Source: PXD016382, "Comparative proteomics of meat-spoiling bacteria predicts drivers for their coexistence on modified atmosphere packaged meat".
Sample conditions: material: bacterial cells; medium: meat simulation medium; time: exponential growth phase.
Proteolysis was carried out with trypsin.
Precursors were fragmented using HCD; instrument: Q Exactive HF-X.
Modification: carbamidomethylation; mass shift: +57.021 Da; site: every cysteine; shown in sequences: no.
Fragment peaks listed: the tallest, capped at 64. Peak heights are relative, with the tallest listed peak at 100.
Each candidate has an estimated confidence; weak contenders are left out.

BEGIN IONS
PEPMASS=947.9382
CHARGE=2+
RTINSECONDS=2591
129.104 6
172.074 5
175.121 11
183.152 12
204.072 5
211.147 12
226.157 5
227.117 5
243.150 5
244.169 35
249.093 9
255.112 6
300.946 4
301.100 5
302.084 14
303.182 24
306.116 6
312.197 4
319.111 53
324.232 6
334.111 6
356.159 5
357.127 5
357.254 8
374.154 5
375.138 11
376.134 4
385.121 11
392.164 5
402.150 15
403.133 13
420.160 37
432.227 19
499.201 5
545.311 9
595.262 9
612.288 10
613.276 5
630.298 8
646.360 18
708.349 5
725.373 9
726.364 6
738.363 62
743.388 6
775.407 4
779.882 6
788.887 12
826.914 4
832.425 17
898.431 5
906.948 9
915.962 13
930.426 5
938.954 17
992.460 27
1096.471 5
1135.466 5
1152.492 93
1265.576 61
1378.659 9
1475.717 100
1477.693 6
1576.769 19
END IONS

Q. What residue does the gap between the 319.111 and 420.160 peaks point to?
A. Delta = 101.049; match: threonine (T) (residue mass 101.048).

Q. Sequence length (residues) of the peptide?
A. Its length is 16 residues.

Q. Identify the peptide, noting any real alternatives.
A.
- NGM[+15.9949]TPIICCGETLEQR 99%

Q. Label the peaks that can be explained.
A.
- 1475.717: y12
- 1152.492: y9
- 738.363: y12++
- 1265.576: y10
- 319.111: b3
- 420.160: b4
- 992.460: y8
- 303.182: y2
- 432.227: y3
- 1576.769: y13
- 646.360: y5
- 832.425: y7
- 402.150: b4-H2O
- 302.084: b3-NH3
- 403.133: b4-NH3
- 211.147: internal-PI
- 183.152: internal-PI-CO
- 788.887: y13++
- 175.121: y1
- 612.288: b6-H2O
- 725.373: b7-H2O
- 545.311: y4
- 1378.659: y11
- 249.093: internal-M[+15.9949]T
- 630.298: b6
- 743.388: b7
- 726.364: b7-NH3
- 324.232: internal-PII
- 255.112: b3-CH4SO
- 779.882: y13-H2O++
- 306.116: internal-GM[+15.9949]T
- 613.276: b6-NH3
- 392.164: a4
- 172.074: b2
- 356.159: b4-CH4SO
- 499.201: b5-H2O
- 1135.466: y9-NH3
- 301.100: b3-H2O
- 312.197: internal-TPI
- 775.407: y6

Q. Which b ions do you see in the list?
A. b2, b3, b4, b6 and b7.

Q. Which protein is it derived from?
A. Triosephosphate isomerase (tpiA, A0A2R7ZY68, Carnobacterium divergens), residues 119 to 134 (other genes whose proteins hold it: 1).

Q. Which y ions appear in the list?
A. y1, y2, y3, y4, y5, y6, y7, y8, y9, y10, y11, y12 and y13.

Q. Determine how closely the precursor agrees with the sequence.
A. theoretical_mz=947.9264; error=+12.4 ppm.